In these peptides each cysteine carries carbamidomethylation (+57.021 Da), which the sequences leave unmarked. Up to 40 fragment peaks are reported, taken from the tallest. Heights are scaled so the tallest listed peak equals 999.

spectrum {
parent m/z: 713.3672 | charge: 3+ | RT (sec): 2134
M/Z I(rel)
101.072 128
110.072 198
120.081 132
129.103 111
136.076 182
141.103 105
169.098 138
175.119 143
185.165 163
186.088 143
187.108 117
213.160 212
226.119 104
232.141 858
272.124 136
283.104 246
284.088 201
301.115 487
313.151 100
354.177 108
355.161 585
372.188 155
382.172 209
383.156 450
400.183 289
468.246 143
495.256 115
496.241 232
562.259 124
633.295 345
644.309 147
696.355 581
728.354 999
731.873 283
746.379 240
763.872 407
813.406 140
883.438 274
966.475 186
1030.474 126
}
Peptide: QGDVIVAPAGSIM[+15.9949]HLANTDGR, 99%
Chemical formula: C89H148N28O31S | Mass error: +9.9 ppm | Bond coverage: 14 of 20 | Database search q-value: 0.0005 | Neutral mass: 2137.080 Da
Fragment assignments: 175.119 = y1, 232.141 = y2, 562.259 = y5, 633.295 = y6, 746.379 = y7, 883.438 = y8, 1030.474 = y9, 644.309 = y12^2, 728.354 = y14^2, 763.872 = y15^2, 813.406 = y16^2, 186.088 = b2, 301.115 = b3, 400.183 = b4, 966.475 = y9-CH4SO, 696.355 = y14-CH4SO^2, 731.873 = y15-CH4SO^2, 283.104 = b3-H2O, 284.088 = b3-NH3, 382.172 = b4-H2O, 383.156 = b4-NH3, 495.256 = b5-H2O, 496.241 = b5-NH3, 101.072 = a1, 372.188 = a4, 141.103 = int. AP-CO, 169.098 = int. AP, 185.165 = int. VI-CO, 213.160 = int. VI, 226.119 = int. PAG, 272.124 = int. GDV, 313.151 = int. PAGS, 110.072 = imm H

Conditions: Palaeoproteomic analysis of the ground layer of canvas paintings from the Danish Golden Age, to identify the protein-based materials used. Samples from ten paintings were digested and measured by LC-MS/MS alongside laboratory blanks, and the data were also processed with a metabolomics workflow. Recorded for this sample: material: painting ground layer (canvas). Peptides were generated by digestion with trypsin. The measurements used Q Exactive HF as the mass spectrometer and HCD for fragmentation.